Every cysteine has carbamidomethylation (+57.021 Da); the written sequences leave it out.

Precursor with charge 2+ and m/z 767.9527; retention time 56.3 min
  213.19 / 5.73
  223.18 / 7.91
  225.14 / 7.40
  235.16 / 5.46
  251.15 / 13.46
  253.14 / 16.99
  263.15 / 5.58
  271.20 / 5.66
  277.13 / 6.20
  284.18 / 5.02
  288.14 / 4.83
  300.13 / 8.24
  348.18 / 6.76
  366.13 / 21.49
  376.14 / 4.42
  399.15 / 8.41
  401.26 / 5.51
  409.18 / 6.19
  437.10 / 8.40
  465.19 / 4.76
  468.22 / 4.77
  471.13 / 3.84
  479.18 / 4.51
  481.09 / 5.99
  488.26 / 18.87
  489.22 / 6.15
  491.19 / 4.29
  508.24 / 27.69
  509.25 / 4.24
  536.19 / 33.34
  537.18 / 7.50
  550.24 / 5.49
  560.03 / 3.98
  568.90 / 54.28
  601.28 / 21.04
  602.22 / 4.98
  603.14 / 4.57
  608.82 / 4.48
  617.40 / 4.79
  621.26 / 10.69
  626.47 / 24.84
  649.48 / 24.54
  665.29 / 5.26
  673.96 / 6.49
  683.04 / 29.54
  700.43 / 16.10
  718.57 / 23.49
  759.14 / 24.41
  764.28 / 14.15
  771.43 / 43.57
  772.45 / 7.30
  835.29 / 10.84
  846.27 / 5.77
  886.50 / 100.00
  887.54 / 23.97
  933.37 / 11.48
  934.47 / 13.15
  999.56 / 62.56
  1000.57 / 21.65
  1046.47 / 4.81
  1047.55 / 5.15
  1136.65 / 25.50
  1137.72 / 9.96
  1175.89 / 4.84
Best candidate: VALDHLDAVISLIR
Est. probability: 0.99
PTMs: none; Monoisotopic mass: 1533.8879 Da; Explained intensity: 76%; Cleavages seen: 12 of 13; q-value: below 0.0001; Source protein: DNA gyrase subunit A (gyrA, P05653); Protein positions: 385-398; Organism: Bacillus subtilis; Observed mass: 1533.891 Da
Matched peaks:
y2-NH3+ 271.20
b3+ 284.18
y2+ 288.14
b4+ 399.15
y3+ 401.26
y4+ 488.26
y4+ isotope 489.22
a5+ 508.24
b5+ 536.19
b5+ isotope 537.18
y10++ 568.90
y5+ 601.28
y5+ isotope 602.22
a6+ 621.26
y11++ 626.47
b6+ 649.48
y12++ 683.04
y6+ 700.43
y13++ 718.57
precursor-H2O++ 759.14
b7+ 764.28
y7+ 771.43
y7+ isotope 772.45
b8+ 835.29
y8+ 886.50
y8+ isotope 887.54
b9+ 934.47
y9+ 999.56
y9+ isotope 1000.57
b10+ 1047.55
y10+ 1136.65
y10+ isotope 1137.72

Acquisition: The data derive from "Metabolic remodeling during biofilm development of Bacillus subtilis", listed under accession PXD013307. The origin of the sample is Bacillus subtilis subsp. subtilis NCIB 3610 = ATCC 6051 = DSM 10. Sample details: strain: NCIB 3610; material: pellicle biofilm cells; time: 28 h. Digestion: trypsin. Fragmentation was carried out by HCD. Fragments were measured at unit resolution, so match them within 0.5 m/z.